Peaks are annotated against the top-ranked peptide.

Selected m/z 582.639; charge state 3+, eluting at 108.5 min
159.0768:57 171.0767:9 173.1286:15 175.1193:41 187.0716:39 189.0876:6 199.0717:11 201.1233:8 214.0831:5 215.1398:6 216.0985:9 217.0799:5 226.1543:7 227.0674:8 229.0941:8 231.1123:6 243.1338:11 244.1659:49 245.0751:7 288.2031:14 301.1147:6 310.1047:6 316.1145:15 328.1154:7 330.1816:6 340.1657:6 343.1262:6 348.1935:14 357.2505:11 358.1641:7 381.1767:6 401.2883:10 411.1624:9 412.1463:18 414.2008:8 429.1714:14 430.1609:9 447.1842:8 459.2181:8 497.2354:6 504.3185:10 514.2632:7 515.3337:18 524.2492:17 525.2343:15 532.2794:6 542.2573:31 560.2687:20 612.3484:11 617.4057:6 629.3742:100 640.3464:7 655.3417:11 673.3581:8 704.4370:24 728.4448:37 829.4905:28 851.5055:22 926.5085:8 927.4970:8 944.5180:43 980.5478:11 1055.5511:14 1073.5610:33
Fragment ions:
175.12  y1
288.20  y2
401.29  y3
515.33  y4
629.37  y5
728.44  y6
829.49  y7
944.52  y8
1073.56  y9
216.10  b2
447.18  b5
560.27  b6
673.36  b7
612.35  y5-NH3
926.51  y8-H2O
927.50  y8-NH3
1055.55  y9-H2O
199.07  b2-NH3
343.13  b4-NH3
429.17  b5-H2O
430.16  b5-NH3
542.26  b6-H2O
655.34  b7-H2O
173.13  internal SI-CO
201.12  internal SI
215.14  internal IE-CO
227.07  internal ED-H2O
229.09  internal NN
243.13  internal IE
245.08  internal ED
358.16  internal IED
Proposed sequence: QSSGSIIEDTVNNLIR
Confidence in the match: very high
Mods: none; Chemical formula: C72H124N22O28; Explained intensity: 56%; Bonds covered: 12 of 15; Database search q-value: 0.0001; Neutral mass: 1744.895 Da

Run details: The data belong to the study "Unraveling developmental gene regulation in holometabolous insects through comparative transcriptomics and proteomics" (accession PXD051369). The specimen is from Bombyx mori. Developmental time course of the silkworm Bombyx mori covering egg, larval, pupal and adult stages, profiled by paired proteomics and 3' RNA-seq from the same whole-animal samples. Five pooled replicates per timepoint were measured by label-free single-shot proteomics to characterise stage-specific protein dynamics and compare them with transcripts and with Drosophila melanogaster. Recorded for this sample: material: whole animal; time: egg, freshly laid (white); stage: egg. Proteins were digested with trypsin. MS/MS on Orbitrap Exploris 480, fragmentation by HCD.